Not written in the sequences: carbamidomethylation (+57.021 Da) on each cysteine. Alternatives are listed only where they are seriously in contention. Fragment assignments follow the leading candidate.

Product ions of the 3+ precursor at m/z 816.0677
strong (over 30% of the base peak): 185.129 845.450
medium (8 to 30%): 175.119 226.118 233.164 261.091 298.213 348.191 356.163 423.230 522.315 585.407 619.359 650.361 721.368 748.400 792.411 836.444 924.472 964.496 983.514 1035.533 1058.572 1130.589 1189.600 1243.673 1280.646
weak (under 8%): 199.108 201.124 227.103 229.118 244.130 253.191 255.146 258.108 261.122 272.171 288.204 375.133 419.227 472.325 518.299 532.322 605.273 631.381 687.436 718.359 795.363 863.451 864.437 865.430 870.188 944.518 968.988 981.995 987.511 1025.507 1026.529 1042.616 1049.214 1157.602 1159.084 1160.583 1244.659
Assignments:
y1: 175.119
b3: 356.163
int MEN: 375.133
y4: 522.315
int PYACL: 605.273
int PYACLL: 718.359
y6: 836.444
y14++: 924.472
y7: 983.514
y8: 1130.589
y18-H2O++: 1159.084
y9: 1243.673
Ranked matches: {"[Gln->pyro-Glu]-QLMENPYACLLFFWQPLHR": "very strong, 99%"}
Mods: cyclisation to pyroglutamate on the N-terminus
Molecular formula: C116H164N28O27S2
Calculated monoisotopic mass: 2445.1762 Da
Precursor mass error: +2.1 ppm
Intensity explained: 24%
Cleavages seen: 8 of 18
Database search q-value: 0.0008
Protein's organism: Nematostella vectensis
Neutral mass: 2445.181 Da
Probable co-eluting peptide: LAIFSDKFQTGLDLEFNKMNVPESFLPR, 4+, precursor 814.92. Ions: b2 185.129, y2 272.171, b3 298.213, y4 532.322, y5 619.359, y6 748.400, y7 845.450, y8 944.518, y10 1189.600

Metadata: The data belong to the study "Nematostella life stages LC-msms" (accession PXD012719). The sample originates from Nematostella vectensis. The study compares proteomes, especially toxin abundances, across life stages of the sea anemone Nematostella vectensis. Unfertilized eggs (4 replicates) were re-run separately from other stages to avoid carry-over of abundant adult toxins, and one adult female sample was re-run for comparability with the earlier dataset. Protein digestion was performed with trypsin. Acquisition details: instrument Q Exactive, fragmentation HCD.